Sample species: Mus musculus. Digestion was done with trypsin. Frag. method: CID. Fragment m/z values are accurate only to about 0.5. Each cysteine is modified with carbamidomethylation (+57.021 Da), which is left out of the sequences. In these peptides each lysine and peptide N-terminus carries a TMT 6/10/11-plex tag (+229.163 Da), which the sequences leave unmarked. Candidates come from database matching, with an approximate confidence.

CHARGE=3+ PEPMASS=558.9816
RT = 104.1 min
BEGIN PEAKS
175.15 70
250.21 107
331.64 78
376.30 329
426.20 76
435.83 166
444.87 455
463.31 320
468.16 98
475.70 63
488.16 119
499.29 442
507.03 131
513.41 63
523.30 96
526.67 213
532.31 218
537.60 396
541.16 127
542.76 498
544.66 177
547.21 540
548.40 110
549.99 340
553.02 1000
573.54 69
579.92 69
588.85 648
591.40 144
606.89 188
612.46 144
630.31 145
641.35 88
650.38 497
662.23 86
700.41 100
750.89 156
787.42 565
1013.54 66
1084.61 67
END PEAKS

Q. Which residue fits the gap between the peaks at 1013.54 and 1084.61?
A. The difference is 71.07, which corresponds to alanine (A), residue mass 71.04.

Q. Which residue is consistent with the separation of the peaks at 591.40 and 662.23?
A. Peak-to-peak difference 70.83; matches alanine (A), residue mass 71.04.

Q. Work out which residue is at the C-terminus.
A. It is lysine (K).

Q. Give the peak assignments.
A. 376.30 [y1], 463.31 [y2], 591.40 [y3], 662.23 [y4], 331.64 [y4²⁺], 444.87 [y6²⁺], 488.16 [y7²⁺], 544.66 [y8²⁺], 700.41 [b4], 787.42 [b5], 1013.54 [b7], 1084.61 [b8], 542.76 [b8²⁺], 606.89 [b9²⁺], 650.38 [b10²⁺], 573.54 [y3-H2O], 435.83 [y6-H2O²⁺], 641.35 [b10-H2O²⁺], 553.02 [p-H2O³⁺]

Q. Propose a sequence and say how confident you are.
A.
1) DIELSPEAQSK (confidence 99%)

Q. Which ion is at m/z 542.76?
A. mz=542.76; ion=b8²⁺; description=the first 8 residues (DIELSPEA), charge 2+

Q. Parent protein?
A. Monofunctional C1-tetrahydrofolate synthase, mitochondrial (Mthfd1l, Q3V3R1), residues 880 to 890.

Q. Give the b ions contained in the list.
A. b4, b5, b7, b8, b9 and b10.